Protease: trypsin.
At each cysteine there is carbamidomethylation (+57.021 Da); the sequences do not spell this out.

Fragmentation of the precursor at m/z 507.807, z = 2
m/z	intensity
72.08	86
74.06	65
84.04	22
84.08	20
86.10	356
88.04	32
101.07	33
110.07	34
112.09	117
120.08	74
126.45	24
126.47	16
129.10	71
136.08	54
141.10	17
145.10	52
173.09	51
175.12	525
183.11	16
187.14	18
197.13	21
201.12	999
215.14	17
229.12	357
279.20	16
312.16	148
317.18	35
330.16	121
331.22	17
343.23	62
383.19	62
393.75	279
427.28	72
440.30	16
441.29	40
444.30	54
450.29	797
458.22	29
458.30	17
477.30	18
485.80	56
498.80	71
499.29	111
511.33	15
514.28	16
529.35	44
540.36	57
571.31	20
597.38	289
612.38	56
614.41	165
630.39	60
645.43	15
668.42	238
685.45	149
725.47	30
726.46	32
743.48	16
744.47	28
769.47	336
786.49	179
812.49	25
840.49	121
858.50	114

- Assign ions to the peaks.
  175.12  y1
444.30  y3
279.20  y4++
614.41  y5
685.45  y6
343.23  y6++
786.49  y7
393.75  y7++
450.29  y8++
229.12  b2
330.16  b3
458.22  b5
571.31  b6
840.49  b8
427.28  y3-NH3
540.36  y4-NH3
597.38  y5-NH3
668.42  y6-NH3
769.47  y7-NH3
441.29  y8-H2O++
312.16  b3-H2O
383.19  b4-H2O
88.04  a1
201.12  a2
812.49  a8
498.80  precursor-H2O++
499.29  precursor-NH3++
145.10  internal TA-CO
173.09  internal TA
187.14  internal IT-CO
197.13  internal IT-H2O
215.14  internal IT
440.30  internal GILR
74.06  T immonium
86.10  L/I immonium
112.09  R-NH3 immonium

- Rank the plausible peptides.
  DITAGILRR - 99%